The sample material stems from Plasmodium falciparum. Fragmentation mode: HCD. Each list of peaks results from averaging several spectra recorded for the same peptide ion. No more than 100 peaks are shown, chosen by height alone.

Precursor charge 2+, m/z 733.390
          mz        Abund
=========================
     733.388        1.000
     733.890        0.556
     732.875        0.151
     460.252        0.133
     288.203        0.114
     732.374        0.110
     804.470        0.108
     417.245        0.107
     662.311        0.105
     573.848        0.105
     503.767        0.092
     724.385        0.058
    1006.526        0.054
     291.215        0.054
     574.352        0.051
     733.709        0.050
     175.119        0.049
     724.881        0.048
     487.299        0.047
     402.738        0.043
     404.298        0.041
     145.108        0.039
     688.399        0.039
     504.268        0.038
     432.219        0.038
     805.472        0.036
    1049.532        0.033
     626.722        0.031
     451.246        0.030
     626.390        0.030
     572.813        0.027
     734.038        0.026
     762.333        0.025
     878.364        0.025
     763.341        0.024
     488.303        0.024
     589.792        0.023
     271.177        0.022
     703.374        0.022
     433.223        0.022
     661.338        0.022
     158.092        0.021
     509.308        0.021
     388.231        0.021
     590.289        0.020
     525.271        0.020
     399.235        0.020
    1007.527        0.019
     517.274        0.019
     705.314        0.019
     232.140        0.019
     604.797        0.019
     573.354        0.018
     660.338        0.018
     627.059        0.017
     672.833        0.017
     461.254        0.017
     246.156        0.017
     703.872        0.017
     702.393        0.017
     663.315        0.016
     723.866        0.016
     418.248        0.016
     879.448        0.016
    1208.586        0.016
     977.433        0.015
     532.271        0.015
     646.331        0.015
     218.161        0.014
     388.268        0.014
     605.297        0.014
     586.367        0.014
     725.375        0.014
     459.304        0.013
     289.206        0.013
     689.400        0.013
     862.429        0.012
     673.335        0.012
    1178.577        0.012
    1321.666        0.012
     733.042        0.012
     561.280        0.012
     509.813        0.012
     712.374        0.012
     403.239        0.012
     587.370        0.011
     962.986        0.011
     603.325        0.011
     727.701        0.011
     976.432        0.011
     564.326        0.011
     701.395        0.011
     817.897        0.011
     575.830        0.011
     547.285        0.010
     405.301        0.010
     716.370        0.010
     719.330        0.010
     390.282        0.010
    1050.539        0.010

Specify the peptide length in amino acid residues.
A total of 10 residues.

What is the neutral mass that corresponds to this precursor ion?
1464.765 Da, i.e. (m/z − 1.00728) × 2.

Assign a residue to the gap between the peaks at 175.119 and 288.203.
The difference is 113.084, which corresponds to leucine or isoleucine (L/I), residue mass 113.084.

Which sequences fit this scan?
[+144.1021]-ISDSDK[+144.1021]DELR
Est. probability: 99%
Not ruled out: -

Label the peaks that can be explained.
y1 +R (175.12) | y2 +L (288.20) | y3 +E (417.25) | y4 +D (532.27) | y5 +K[+144.1021] (804.47) | y5(2+) (402.74) | y7 +SD (1006.53) | y7(2+) (503.77) | y8(2+) +D (561.28) | y9 +S (1208.59) | y9(2+) (604.80) | b3 +[+144.1021]-ISD (460.25) | b4 +S (547.29) | b5 +D (662.31) | b7 +K[+144.1021]D (1049.53) | b7(2+) (525.27) | b8 +E (1178.58) | b8(2+) (589.79) | b9(2+) +L (646.33) | y1-NH3 (158.09) | y2-NH3 (271.18) | y3-H2O (399.24) | y6-H2O(2+) (451.25) | precursor-H2O(2+) (724.39) | precursor(2+) (733.39) | DK[+144.1021] internal (388.23) | K[+144.1021]DE internal (517.27) | DSDK[+144.1021] internal (590.29) | cleaved tag (145.11) | y2 M+1 (289.21) | y5(2+) M+1 (403.24) | y3 M+1 (418.25) | b3 M+1 (461.25) | y7(2+) M+1 (504.27) | y9(2+) M+1 (605.30) | b5 M+1 (663.32) | precursor-H2O(2+) M+1 (724.88) | precursor-H2O(2+) M+2 (725.38) | precursor(2+) M+1 (733.89) | y5 M+1 (805.47) | y7 M+1 (1007.53) | b7 M+1 (1050.54)

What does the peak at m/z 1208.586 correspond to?
It is y9 at m/z 1208.586: the last 9 residues (SDSDKDELR), charge 1+.

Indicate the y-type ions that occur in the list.
y1, y2, y3, y4, y5, y7, y8 and y9.

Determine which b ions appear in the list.
b3, b4, b5, b7, b8 and b9.